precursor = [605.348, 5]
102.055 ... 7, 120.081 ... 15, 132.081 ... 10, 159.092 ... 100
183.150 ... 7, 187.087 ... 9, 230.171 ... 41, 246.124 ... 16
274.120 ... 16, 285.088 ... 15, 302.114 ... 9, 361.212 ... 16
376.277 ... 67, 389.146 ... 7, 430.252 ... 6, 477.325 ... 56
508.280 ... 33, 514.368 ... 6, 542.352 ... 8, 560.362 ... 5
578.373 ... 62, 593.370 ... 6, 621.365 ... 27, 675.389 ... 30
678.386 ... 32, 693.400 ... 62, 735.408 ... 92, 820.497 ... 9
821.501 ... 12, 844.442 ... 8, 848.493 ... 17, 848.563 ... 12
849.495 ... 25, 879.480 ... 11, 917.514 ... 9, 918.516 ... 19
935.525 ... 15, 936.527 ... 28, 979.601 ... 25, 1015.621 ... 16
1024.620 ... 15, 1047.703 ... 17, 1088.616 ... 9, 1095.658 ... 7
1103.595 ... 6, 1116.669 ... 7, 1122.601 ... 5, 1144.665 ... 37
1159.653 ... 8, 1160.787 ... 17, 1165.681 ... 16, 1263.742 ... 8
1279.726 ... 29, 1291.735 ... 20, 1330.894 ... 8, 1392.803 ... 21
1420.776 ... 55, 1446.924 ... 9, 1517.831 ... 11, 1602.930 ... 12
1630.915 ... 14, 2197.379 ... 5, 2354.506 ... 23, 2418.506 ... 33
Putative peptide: (tmt)-EAVEK(tmt)EFEPLLNWMK(tmt)DK(tmt)
Confidence: high
Close rivals: none found
Monoisotopic mass: 3021.7021 Da | Bonds covered: 12 of 16 | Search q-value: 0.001 | Source protein: Endoplasmin (HSP90B1, P14625) | Position in protein: 609-625 | Order not shown by the fragments: E1-A2, V3-K5, K15-D16
Peak identities:
376.277: y1 +K(tmt)
848.563: y3 +K(tmt)D
979.601: y4 +M
1165.681: y5 +W
1279.726: y6 +N
1392.803: y7 +L
430.252: b2 +(tmt)-EA
1015.621: b5 +VEK(tmt)
1144.665: b6 +E
1291.735: b7 +F
1420.776: b8 +E
1517.831: b9 +P
1630.915: b10 +L
1116.669: a6
1263.742: a7
675.389: int(WMK(tmt))
102.055: immonium E
120.081: immonium F
159.092: immonium W
230.171: cleaved tag

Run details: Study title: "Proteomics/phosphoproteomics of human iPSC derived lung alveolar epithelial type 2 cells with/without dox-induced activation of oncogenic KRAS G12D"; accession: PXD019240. This one is from Homo sapiens. Protease: trypsin. Measurements were performed with Q Exactive HF-X as the instrument. The software merged each recognised isotope cluster into one peak at charge 1.